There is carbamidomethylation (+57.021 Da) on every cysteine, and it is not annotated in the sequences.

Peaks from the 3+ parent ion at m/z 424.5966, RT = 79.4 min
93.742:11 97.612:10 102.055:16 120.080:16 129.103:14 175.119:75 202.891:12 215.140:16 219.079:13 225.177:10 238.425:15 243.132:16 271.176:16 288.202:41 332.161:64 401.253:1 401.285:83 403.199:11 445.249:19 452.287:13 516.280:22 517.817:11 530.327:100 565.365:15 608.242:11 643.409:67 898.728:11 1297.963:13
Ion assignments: y_1 +R 175.119; y_2 +L 288.202; y_3 +L 401.285; y_4 +E 530.327; y_5 +L 643.409; b_3 +LAM[+15.9949] 332.161; b_4 +L 445.249; b_5 +A 516.280; y_2-NH3 271.176; b_5-CH4SO 452.287; b_6-CH4SO 565.365; int(LE-CO) 215.140; int(AM[+15.9949]) 219.079; int(LE) 243.132; int(AM[+15.9949]LA) 403.199; immonium E 102.055
Proposed sequence: LAM[+15.9949]LAILELLR
Posterior probability: 0.99
Alternatives: none found
PTMs: oxidation on M3 | Theoretical neutral mass: 1270.7683 Da | Share of listed intensity explained: 81% | Cleavages seen: 8 of 10 | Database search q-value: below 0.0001 | Protein: Protein fucoxanthin chlorophyll a/c protein (PTTT1_LOCUS22645, A0A8J9S671) | Protein positions: 161-171 | Taxon: Phaeodactylum tricornutum | Measured neutral mass: 1270.768 Da

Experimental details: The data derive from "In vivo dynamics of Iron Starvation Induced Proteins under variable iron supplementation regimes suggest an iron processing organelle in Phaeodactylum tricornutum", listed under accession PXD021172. Biological source: Phaeodactylum tricornutum. Sample details: material: cells. Digestion: trypsin. Instrument | Q Exactive Plus.